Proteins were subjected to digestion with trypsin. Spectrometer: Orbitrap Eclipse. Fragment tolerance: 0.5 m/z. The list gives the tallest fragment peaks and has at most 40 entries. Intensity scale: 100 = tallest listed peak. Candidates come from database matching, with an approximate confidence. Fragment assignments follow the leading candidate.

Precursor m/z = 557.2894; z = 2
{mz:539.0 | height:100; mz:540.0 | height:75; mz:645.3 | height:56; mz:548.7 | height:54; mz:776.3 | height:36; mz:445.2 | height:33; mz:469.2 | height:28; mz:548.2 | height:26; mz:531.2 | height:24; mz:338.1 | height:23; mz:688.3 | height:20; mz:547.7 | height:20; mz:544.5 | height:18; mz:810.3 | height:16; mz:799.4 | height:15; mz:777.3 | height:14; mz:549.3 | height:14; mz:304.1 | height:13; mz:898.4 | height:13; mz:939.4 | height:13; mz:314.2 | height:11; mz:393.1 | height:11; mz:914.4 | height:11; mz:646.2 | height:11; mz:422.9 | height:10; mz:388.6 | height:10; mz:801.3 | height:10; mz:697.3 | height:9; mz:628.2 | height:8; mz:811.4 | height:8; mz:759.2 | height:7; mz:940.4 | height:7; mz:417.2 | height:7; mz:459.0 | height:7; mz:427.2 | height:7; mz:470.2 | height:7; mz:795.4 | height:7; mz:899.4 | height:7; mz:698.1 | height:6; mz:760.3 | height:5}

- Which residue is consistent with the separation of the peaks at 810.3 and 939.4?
  The match is glutamate (E): gap 129.1, residue mass 129.0.

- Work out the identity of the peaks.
  304.1 y2; 417.2 y3; 531.2 y4; 645.3 y5; 776.3 y6; 388.6 y6++; 445.2 y7++; 338.1 b3; 469.2 b4; 697.3 b6; 810.3 b7; 939.4 b8; 628.2 y5-NH3; 759.2 y6-NH3; 548.2 precursor-H2O++; 470.2 b4 M+1; 646.2 y5 M+1; 777.3 y6 M+1; 811.4 b7 M+1; 940.4 b8 M+1

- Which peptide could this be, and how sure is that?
  [Gln->pyro-Glu]-QLIMNNLER
Confidence: 99%
Lower-ranked matches: -

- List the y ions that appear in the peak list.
  y2, y3, y4, y5, y6 and y7.